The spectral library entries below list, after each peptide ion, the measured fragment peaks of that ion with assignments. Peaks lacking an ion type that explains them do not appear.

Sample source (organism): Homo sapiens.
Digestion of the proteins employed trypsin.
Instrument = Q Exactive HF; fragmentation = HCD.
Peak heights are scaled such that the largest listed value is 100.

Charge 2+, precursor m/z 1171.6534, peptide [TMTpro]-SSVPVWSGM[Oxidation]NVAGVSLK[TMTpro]
pico m/z 305.21, int. 11 intact tag
pico m/z 392.25, int. 21 b1
pico m/z 451.28, int. 6 a2
pico m/z 451.32, int. 44 y1
pico m/z 461.27, int. 11 b2-H2O
pico m/z 479.28, int. 55 b2
pico m/z 550.35, int. 48 a3
pico m/z 560.34, int. 21 b3-H2O
pico m/z 564.40, int. 20 y2
pico m/z 578.35, int. 100 b3
pico m/z 651.44, int. 55 y3
pico m/z 675.40, int. 7 b4
pico m/z 746.47, int. 10 a5
pico m/z 750.51, int. 8 y4
pico m/z 774.47, int. 37 b5
pico m/z 807.53, int. 34 y5
pico m/z 878.56, int. 32 y6
pico m/z 932.55, int. 9 a6
pico m/z 960.55, int. 14 b6
pico m/z 977.63, int. 8 y7
pico m/z 1047.58, int. 8 b7
pico m/z 1091.68, int. 8 y8
pico m/z 1104.61, int. 4 b8
pico m/z 1139.66, int. 11 precursor-CH4SO^2
pico m/z 1231.73, int. 10 y10-CH4SO
pico m/z 1301.68, int. 4 b10-CH4SO
pico m/z 1318.77, int. 10 y11-CH4SO
pico m/z 1382.76, int. 4 y11
pico m/z 1400.76, int. 6 b11-CH4SO
pico m/z 1471.79, int. 4 b12-CH4SO
pico m/z 1504.85, int. 6 y12-CH4SO
pico m/z 1700.97, int. 14 y14-CH4SO
pico m/z 1764.95, int. 6 y14
Match confidence: 99%